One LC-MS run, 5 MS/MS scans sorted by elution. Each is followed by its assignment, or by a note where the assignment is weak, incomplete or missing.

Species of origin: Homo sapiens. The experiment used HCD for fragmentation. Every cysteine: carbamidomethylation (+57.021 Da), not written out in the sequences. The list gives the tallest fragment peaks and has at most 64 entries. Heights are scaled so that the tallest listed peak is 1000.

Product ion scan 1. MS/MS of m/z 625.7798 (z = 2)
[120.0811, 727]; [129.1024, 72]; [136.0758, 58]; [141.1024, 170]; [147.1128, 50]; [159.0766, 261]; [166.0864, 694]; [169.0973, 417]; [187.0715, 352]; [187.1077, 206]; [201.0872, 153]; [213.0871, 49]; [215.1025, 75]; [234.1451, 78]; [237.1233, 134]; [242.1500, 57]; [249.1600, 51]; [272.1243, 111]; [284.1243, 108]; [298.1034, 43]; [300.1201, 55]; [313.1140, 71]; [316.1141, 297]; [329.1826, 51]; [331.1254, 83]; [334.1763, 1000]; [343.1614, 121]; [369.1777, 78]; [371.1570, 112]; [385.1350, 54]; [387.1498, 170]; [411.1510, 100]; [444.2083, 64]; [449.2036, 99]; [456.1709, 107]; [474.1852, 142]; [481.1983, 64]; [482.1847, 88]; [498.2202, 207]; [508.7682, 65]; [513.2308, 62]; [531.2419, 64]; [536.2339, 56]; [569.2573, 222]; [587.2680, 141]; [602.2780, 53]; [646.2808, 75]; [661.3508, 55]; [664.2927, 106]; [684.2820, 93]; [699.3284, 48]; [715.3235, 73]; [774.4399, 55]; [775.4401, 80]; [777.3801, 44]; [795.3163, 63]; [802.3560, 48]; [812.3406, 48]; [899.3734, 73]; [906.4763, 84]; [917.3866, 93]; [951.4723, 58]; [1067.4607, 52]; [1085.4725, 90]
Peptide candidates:
* DAEASLQSDPAF	0.99
Protein match: Outer dynein arm-docking complex subunit 4 (ODAD4, Q96NG3) | Residues: 69-80 | Protein's organism: Homo sapiens | Precursor neutral mass: 1249.545 Da
Matched peaks:
[120.0811, 727] F immonium; [129.1024, 72] unknown; [136.0758, 58] unknown; [141.1024, 170] int PA-CO; [147.1128, 50] unknown; [159.0766, 261] a2+; [166.0864, 694] y1+; [169.0973, 417] int PA; [187.0715, 352] b2+; [187.1077, 206] unknown; [201.0872, 153] int AE; [213.0871, 49] int DP; [215.1025, 75] unknown; [234.1451, 78] unknown; [237.1233, 134] y2+; [242.1500, 57] int LQ; [249.1600, 51] unknown; [272.1243, 111] int AEA; [284.1243, 108] int DPA; [298.1034, 43] b3-H2O+; [300.1201, 55] int SDP; [313.1140, 71] int QSD-H2O; [316.1141, 297] b3+; [329.1826, 51] int SLQ; [331.1254, 83] int QSD; [334.1763, 1000] y3+; [343.1614, 121] unknown; [369.1777, 78] unknown; [371.1570, 112] int SDPA; [385.1350, 54] unknown; [387.1498, 170] b4+; [411.1510, 100] unknown; [444.2083, 64] int LQSD; [449.2036, 99] y4+; [456.1709, 107] b5-H2O+; [474.1852, 142] b5+; [481.1983, 64] unknown; [482.1847, 88] unknown; [498.2202, 207] unknown; [508.7682, 65] unknown; [513.2308, 62] unknown; [531.2419, 64] unknown; [536.2339, 56] y5+; [569.2573, 222] b6-H2O+; [587.2680, 141] b6+; [602.2780, 53] unknown; [646.2808, 75] y6-H2O+; [661.3508, 55] unknown; [664.2927, 106] y6+; [684.2820, 93] unknown; [699.3284, 48] unknown; [715.3235, 73] b7+; [774.4399, 55] unknown; [775.4401, 80] unknown; [777.3801, 44] y7+; [795.3163, 63] unknown; [802.3560, 48] b8+; [812.3406, 48] unknown; [899.3734, 73] b9-H2O+; [906.4763, 84] unknown; [917.3866, 93] b9+; [951.4723, 58] unknown; [1067.4607, 52] b11-H2O+; [1085.4725, 90] b11+

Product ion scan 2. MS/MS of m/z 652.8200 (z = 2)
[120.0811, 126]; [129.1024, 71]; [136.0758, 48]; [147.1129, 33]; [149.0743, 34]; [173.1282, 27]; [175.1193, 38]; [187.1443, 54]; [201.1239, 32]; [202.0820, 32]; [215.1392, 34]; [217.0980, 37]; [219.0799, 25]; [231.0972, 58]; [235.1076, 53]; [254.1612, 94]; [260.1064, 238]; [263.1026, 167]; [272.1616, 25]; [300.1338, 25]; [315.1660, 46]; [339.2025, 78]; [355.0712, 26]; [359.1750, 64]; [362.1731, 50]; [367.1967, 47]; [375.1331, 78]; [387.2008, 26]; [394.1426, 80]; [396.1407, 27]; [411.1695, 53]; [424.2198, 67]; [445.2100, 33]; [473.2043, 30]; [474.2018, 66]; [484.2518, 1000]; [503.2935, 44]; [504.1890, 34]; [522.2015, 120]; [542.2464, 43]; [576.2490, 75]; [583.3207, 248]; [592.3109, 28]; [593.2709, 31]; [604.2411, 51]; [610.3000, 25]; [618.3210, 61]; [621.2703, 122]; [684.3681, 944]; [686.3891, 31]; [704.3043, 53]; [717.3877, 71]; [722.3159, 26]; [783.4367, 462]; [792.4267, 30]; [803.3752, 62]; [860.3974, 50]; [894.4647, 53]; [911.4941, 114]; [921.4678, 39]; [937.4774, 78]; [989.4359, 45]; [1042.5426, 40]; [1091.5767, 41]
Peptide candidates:
* FDMQVTVPRPD	0.99
Protein match: ATP-dependent zinc metalloprotease YME1L1 (YME1L1, Q96TA2) | Residues: 498-508 | Protein's organism: Homo sapiens | Precursor neutral mass: 1303.625 Da
Matched peaks:
[120.0811, 126] F immonium; [129.1024, 71] unknown; [136.0758, 48] unknown; [147.1129, 33] unknown; [149.0743, 34] unknown; [173.1282, 27] int VT-CO; [175.1193, 38] unknown; [187.1443, 54] unknown; [201.1239, 32] int VT; [202.0820, 32] unknown; [215.1392, 34] unknown; [217.0980, 37] unknown; [219.0799, 25] unknown; [231.0972, 58] y2+; [235.1076, 53] a2+; [254.1612, 94] int PR; [260.1064, 238] int MQ; [263.1026, 167] b2+; [272.1616, 25] unknown; [300.1338, 25] unknown; [315.1660, 46] unknown; [339.2025, 78] unknown; [355.0712, 26] unknown; [359.1750, 64] int MQV; [362.1731, 50] unknown; [367.1967, 47] unknown; [375.1331, 78] int DMQ; [387.2008, 26] y3+; [394.1426, 80] b3+; [396.1407, 27] unknown; [411.1695, 53] unknown; [424.2198, 67] unknown; [445.2100, 33] unknown; [473.2043, 30] unknown; [474.2018, 66] int DMQV; [484.2518, 1000] y4+; [503.2935, 44] unknown; [504.1890, 34] b4-H2O+; [522.2015, 120] b4+; [542.2464, 43] unknown; [576.2490, 75] unknown; [583.3207, 248] y5+; [592.3109, 28] unknown; [593.2709, 31] a5+; [604.2411, 51] b5-NH3+; [610.3000, 25] unknown; [618.3210, 61] unknown; [621.2703, 122] b5+; [684.3681, 944] y6+; [686.3891, 31] unknown; [704.3043, 53] b6-H2O+; [717.3877, 71] unknown; [722.3159, 26] b6+; [783.4367, 462] y7+; [792.4267, 30] unknown; [803.3752, 62] b7-H2O+; [860.3974, 50] unknown; [894.4647, 53] y8-NH3+; [911.4941, 114] y8+; [921.4678, 39] unknown; [937.4774, 78] unknown; [989.4359, 45] unknown; [1042.5426, 40] y9+; [1091.5767, 41] unknown

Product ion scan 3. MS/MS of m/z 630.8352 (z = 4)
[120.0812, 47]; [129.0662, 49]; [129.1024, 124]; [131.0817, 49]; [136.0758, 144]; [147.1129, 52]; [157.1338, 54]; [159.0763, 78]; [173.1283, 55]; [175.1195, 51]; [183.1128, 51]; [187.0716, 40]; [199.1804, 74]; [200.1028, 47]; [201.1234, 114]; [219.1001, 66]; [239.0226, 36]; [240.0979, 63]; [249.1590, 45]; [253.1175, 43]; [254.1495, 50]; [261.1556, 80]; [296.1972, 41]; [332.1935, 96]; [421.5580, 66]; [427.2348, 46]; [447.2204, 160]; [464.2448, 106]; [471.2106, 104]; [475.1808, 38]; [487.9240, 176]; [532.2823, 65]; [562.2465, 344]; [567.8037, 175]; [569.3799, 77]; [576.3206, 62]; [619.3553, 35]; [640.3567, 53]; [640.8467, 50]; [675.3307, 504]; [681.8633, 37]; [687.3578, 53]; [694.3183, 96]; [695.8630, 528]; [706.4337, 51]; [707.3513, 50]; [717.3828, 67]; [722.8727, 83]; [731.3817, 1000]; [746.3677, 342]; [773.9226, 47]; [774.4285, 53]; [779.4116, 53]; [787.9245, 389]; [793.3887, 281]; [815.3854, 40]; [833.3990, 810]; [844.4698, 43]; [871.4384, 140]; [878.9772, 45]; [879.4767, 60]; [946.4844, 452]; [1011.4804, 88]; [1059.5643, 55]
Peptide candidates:
* RAKLVHN[Deamidated]NEAQQAIISALDDANK	0.50
* RAKLVHNN[Deamidated]EAQQAIISALDDANK	0.45
Protein match: Outer dynein arm-docking complex subunit 4 (ODAD4, Q96NG3) | Residues: 466-488 | Protein's organism: Homo sapiens | Precursor neutral mass: 2519.312 Da
Matched peaks for the leading candidate:
[120.0812, 47] unknown; [129.0662, 49] unknown; [129.1024, 124] y1-H2O+; [131.0817, 49] y2++; [136.0758, 144] unknown; [147.1129, 52] y1+; [157.1338, 54] unknown; [159.0763, 78] int SA; [173.1283, 55] int IS-CO; [175.1195, 51] unknown; [183.1128, 51] int IS-H2O; [187.0716, 40] int DA; [199.1804, 74] unknown; [200.1028, 47] int AQ; [201.1234, 114] int IS; [219.1001, 66] unknown; [239.0226, 36] unknown; [240.0979, 63] unknown; [249.1590, 45] unknown; [253.1175, 43] unknown; [254.1495, 50] unknown; [261.1556, 80] y2+; [296.1972, 41] unknown; [332.1935, 96] y3+; [421.5580, 66] b11+++; [427.2348, 46] unknown; [447.2204, 160] y4+; [464.2448, 106] b12+++; [471.2106, 104] unknown; [475.1808, 38] unknown; [487.9240, 176] b13+++; [532.2823, 65] b9++; [562.2465, 344] y5+; [567.8037, 175] b10++; [569.3799, 77] unknown; [576.3206, 62] unknown; [619.3553, 35] unknown; [640.3567, 53] unknown; [640.8467, 50] unknown; [675.3307, 504] y6+; [681.8633, 37] unknown; [687.3578, 53] unknown; [694.3183, 96] unknown; [695.8630, 528] b12++; [706.4337, 51] unknown; [707.3513, 50] unknown; [717.3828, 67] unknown; [722.8727, 83] b13-NH3++; [731.3817, 1000] b13++; [746.3677, 342] y7+; [773.9226, 47] unknown; [774.4285, 53] unknown; [779.4116, 53] b14-NH3++; [787.9245, 389] b14++; [793.3887, 281] unknown; [815.3854, 40] y8-H2O+; [833.3990, 810] y8+; [844.4698, 43] b15++; [871.4384, 140] unknown; [878.9772, 45] b16-H2O++; [879.4767, 60] b16-NH3++; [946.4844, 452] y9+; [1011.4804, 88] unknown; [1059.5643, 55] y10+

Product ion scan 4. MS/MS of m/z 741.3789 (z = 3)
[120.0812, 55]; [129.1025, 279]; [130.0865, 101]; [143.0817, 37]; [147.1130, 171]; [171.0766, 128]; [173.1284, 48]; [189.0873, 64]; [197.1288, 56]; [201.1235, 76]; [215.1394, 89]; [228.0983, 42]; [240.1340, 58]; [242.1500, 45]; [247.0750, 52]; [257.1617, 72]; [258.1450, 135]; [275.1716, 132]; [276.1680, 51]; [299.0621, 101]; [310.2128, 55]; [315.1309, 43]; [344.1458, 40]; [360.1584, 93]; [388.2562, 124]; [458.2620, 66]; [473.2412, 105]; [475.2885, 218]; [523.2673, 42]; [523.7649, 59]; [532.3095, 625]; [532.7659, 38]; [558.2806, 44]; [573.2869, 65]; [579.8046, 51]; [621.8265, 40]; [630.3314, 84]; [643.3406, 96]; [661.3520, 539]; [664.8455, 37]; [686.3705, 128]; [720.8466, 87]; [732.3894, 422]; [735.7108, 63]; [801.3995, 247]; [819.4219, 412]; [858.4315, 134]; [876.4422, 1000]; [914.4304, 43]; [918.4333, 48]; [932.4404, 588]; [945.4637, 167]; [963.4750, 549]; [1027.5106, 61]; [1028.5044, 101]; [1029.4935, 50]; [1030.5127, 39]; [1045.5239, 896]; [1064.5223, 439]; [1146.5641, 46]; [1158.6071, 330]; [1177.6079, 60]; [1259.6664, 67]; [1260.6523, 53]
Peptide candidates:
* KSLEDIDMLLTSGSAEGSLQK	0.99
Protein match: Outer dynein arm-docking complex subunit 4 (ODAD4, Q96NG3) | Residues: 276-296 | Protein's organism: Homo sapiens | Precursor neutral mass: 2221.115 Da
Matched peaks:
[120.0812, 55] unknown; [129.1025, 279] y1-H2O+; [130.0865, 101] y1-NH3+; [143.0817, 37] unknown; [147.1130, 171] y1+; [171.0766, 128] int TS-H2O; [173.1284, 48] int SL-CO; [189.0873, 64] int TS; [197.1288, 56] int LT-H2O; [201.1235, 76] int SL; [215.1394, 89] int LT; [228.0983, 42] unknown; [240.1340, 58] unknown; [242.1500, 45] int LQ; [247.0750, 52] int DM; [257.1617, 72] y2-H2O+; [258.1450, 135] y2-NH3+; [275.1716, 132] y2+; [276.1680, 51] unknown; [299.0621, 101] unknown; [310.2128, 55] unknown; [315.1309, 43] unknown; [344.1458, 40] int DID; [360.1584, 93] int IDM; [388.2562, 124] y3+; [458.2620, 66] b4+; [473.2412, 105] int IDML; [475.2885, 218] y4+; [523.2673, 42] b9++; [523.7649, 59] y11-H2O++; [532.3095, 625] y5+; [532.7659, 38] y11++; [558.2806, 44] unknown; [573.2869, 65] b5+; [579.8046, 51] b10++; [621.8265, 40] unknown; [630.3314, 84] b11++; [643.3406, 96] y6-H2O+; [661.3520, 539] y6+; [664.8455, 37] b12-H2O++; [686.3705, 128] b6+; [720.8466, 87] unknown; [732.3894, 422] y7+; [735.7108, 63] prec-NH3+++; [801.3995, 247] b7+; [819.4219, 412] y8+; [858.4315, 134] y9-H2O+; [876.4422, 1000] y9+; [914.4304, 43] b8-H2O+; [918.4333, 48] unknown; [932.4404, 588] b8+; [945.4637, 167] y10-H2O+; [963.4750, 549] y10+; [1027.5106, 61] b9-H2O+; [1028.5044, 101] b9-NH3+; [1029.4935, 50] unknown; [1030.5127, 39] unknown; [1045.5239, 896] b9+; [1064.5223, 439] y11+; [1146.5641, 46] unknown; [1158.6071, 330] b10+; [1177.6079, 60] y12+; [1259.6664, 67] b11+; [1260.6523, 53] unknown

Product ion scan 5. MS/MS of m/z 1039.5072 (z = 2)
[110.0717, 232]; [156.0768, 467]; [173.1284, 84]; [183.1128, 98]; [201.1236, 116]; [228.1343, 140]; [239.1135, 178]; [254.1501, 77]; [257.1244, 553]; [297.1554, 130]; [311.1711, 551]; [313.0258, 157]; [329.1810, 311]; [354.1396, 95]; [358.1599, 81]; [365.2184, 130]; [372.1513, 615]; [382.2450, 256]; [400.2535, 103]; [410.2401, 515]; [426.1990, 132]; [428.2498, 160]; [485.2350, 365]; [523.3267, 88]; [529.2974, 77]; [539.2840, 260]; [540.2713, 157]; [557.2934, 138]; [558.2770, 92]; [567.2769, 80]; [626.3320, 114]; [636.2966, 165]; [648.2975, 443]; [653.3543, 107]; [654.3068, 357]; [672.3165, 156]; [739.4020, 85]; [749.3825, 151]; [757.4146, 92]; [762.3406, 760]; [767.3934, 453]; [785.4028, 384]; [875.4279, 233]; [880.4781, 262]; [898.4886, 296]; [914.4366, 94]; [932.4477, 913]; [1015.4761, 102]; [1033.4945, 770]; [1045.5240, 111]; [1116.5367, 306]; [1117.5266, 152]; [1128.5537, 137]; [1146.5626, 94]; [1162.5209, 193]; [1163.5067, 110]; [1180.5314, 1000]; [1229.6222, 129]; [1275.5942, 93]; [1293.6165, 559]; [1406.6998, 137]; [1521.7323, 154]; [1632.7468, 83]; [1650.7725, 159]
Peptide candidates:
* GGLTVEDLIM[Oxidation]TGINYLDTH	0.99
Protein match: Outer dynein arm-docking complex subunit 4 (ODAD4, Q96NG3) | Residues: 217-235 | Protein's organism: Homo sapiens | Precursor neutral mass: 2077.000 Da
Matched peaks:
[110.0717, 232] H immonium; [156.0768, 467] y1+; [173.1284, 84] int TV-CO; [183.1128, 98] int TV-H2O; [201.1236, 116] int TV; [228.1343, 140] b3+; [239.1135, 178] y2-H2O+; [254.1501, 77] unknown; [257.1244, 553] y2+; [297.1554, 130] unknown; [311.1711, 551] b4-H2O+; [313.0258, 157] unknown; [329.1810, 311] b4+; [354.1396, 95] y3-H2O+; [358.1599, 81] int EDL; [365.2184, 130] unknown; [372.1513, 615] y3+; [382.2450, 256] unknown; [400.2535, 103] a5+; [410.2401, 515] b5-H2O+; [426.1990, 132] unknown; [428.2498, 160] b5+; [485.2350, 365] y4+; [523.3267, 88] unknown; [529.2974, 77] a6+; [539.2840, 260] b6-H2O+; [540.2713, 157] unknown; [557.2934, 138] b6+; [558.2770, 92] unknown; [567.2769, 80] unknown; [626.3320, 114] unknown; [636.2966, 165] unknown; [648.2975, 443] y5+; [653.3543, 107] unknown; [654.3068, 357] b7-H2O+; [672.3165, 156] b7+; [739.4020, 85] unknown; [749.3825, 151] unknown; [757.4146, 92] a8+; [762.3406, 760] y6+; [767.3934, 453] b8-H2O+; [785.4028, 384] b8+; [875.4279, 233] y7+; [880.4781, 262] b9-H2O+; [898.4886, 296] b9+; [914.4366, 94] y8-H2O+; [932.4477, 913] y8+; [1015.4761, 102] y9-H2O+; [1033.4945, 770] y9+; [1045.5240, 111] b10+; [1116.5367, 306] y10-CH4SO+; [1117.5266, 152] unknown; [1128.5537, 137] b11-H2O+; [1146.5626, 94] b11+; [1162.5209, 193] y10-H2O+; [1163.5067, 110] y10-NH3+; [1180.5314, 1000] y10+; [1229.6222, 129] y11-CH4SO+; [1275.5942, 93] y11-H2O+; [1293.6165, 559] y11+; [1406.6998, 137] y12+; [1521.7323, 154] y13+; [1632.7468, 83] y14-H2O+; [1650.7725, 159] y14+